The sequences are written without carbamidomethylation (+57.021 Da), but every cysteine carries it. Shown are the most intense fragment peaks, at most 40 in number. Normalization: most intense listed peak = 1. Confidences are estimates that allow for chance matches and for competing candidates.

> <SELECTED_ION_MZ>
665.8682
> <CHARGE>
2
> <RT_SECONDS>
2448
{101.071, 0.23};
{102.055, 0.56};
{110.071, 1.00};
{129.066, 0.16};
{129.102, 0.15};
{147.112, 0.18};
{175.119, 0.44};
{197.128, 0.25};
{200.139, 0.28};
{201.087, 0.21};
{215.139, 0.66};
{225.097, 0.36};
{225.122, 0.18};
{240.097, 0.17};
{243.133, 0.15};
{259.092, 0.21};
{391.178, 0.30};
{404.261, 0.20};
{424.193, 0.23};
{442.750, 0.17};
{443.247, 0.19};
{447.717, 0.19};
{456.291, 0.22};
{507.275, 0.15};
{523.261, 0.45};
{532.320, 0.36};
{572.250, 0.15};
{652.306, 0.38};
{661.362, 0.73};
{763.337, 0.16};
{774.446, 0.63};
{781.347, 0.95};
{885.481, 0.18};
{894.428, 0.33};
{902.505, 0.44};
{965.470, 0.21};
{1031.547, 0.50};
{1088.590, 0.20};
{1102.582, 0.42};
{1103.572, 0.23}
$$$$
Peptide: EIGSSNAVEALIK - 30%
Fragment assignments: [(147.112, "y1"), (1088.590, "y11"), (243.133, "b2"), (129.102, "y1-H2O"), (225.122, "b2-H2O"), (102.055, "a1"), (215.139, "a2")]

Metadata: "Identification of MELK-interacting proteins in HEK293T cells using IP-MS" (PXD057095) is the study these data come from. Taxon: Homo sapiens. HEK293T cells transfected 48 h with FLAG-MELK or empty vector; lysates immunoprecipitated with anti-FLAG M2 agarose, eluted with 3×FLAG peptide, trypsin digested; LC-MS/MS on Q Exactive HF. Sample conditions: strain: HEK293T; material: cell lysate; extract: anti-FLAG immunoprecipitate, 3×FLAG peptide eluate; time: 48 h after transfection. Cleavage enzyme: trypsin. The fragmentation method was HCD, and the measurements were made on Q Exactive HF.